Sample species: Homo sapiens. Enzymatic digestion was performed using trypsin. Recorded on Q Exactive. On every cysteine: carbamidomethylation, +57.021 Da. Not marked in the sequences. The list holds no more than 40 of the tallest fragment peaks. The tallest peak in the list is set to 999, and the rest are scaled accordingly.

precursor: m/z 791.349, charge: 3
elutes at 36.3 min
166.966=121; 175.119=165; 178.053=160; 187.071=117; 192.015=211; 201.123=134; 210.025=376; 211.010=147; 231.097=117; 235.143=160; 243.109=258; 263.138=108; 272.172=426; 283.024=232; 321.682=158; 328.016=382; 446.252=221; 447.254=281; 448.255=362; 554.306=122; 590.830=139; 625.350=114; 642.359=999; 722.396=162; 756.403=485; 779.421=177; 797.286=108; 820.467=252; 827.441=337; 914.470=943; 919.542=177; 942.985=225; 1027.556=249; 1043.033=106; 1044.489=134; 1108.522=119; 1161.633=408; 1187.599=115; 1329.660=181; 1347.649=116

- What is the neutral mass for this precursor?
  First m/z − 1.00728, then × 3: 2371.025 Da.

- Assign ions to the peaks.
  175.119 → y1
187.071 → int(GE)
201.123 → int(IS)
231.097 → int(ET)
235.143 → a2
263.138 → b2
272.172 → y2
321.682 → y6++
642.359 → y6
756.403 → y7
827.441 → y8
914.470 → y9
1027.556 → y10

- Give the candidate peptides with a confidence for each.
  VYCNMETGETCISANPSSVPR, secure, 99%

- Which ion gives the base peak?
  mz=642.359; ion=y6; description=the last 6 residues (PSSVPR), charge 1+